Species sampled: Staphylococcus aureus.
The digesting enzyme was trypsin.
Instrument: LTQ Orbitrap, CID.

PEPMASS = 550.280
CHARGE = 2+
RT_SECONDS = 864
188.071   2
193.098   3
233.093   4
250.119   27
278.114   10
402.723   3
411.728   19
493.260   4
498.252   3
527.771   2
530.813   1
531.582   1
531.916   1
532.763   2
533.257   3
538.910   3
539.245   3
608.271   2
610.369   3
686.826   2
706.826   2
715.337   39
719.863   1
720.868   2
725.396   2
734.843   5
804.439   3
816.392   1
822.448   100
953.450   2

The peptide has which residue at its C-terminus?
K (lysine).

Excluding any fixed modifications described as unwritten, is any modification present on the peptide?
No.

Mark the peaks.
250.119,a2
278.114,b2
402.723,y7-H2O 2+
411.728,y7 2+
493.260,y8 2+
610.369,y5
725.396,y6
804.439,y7-H2O
816.392,b7
822.448,y7
953.450,b8

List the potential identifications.
NYPDNVIHK
Certainty: 99%

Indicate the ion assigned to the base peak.
Ion: y7. m/z: 822.448. Corresponds to the last 7 residues (PDNVIHK), charge 1+.

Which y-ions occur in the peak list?
y5, y6, y7 and y8.

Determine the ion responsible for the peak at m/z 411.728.
For m/z 411.728, the assignment is y7 2+: the last 7 residues (PDNVIHK), charge 2+.